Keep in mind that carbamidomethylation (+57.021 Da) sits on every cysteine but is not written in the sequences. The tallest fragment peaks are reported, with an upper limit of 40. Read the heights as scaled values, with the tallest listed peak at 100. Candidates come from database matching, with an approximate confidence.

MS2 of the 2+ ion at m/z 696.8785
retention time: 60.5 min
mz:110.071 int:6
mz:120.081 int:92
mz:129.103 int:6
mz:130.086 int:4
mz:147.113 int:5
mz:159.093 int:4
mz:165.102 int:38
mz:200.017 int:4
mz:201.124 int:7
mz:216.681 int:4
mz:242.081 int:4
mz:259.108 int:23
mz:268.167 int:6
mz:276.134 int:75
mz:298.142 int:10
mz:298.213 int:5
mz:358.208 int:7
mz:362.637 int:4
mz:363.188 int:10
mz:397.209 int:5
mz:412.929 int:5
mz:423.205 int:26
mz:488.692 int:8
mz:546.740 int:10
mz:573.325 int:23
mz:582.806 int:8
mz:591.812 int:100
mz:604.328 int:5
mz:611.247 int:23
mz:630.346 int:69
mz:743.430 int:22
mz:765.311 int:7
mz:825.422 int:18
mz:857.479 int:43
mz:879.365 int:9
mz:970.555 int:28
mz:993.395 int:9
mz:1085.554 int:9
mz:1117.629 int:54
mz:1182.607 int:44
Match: FQFLNLGPLSEK
Conf.: 0.99
Competing matches: -
Theoretical neutral mass: 1391.7449 Da
Error: -1.8 ppm
Intensity explained: 59%
Backbone bonds with an ion: 8 of 11
From protein: Carbohydrate sulfotransferase 15 (CHST15, Q7LFX5)
Location: 493-504
Protein's organism: Homo sapiens
Stretches of unproven order: F1-Q2, P8-L9, S10-E11
Identified fragments: 120.081 = imm F | 129.103 = y1-H2O | 130.086 = y1-NH3 | 147.113 = y1 | 201.124 = internal LS | 259.108 = b2-NH3 | 268.167 = internal LGP | 276.134 = b2 | 363.188 = y3 | 423.205 = b3 | 573.325 = y5 | 630.346 = y6 | 743.430 = y7 | 857.479 = y8 | 970.555 = y9 | 1117.629 = y10

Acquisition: Sample organism: Homo sapiens. Precursors were fragmented using HCD.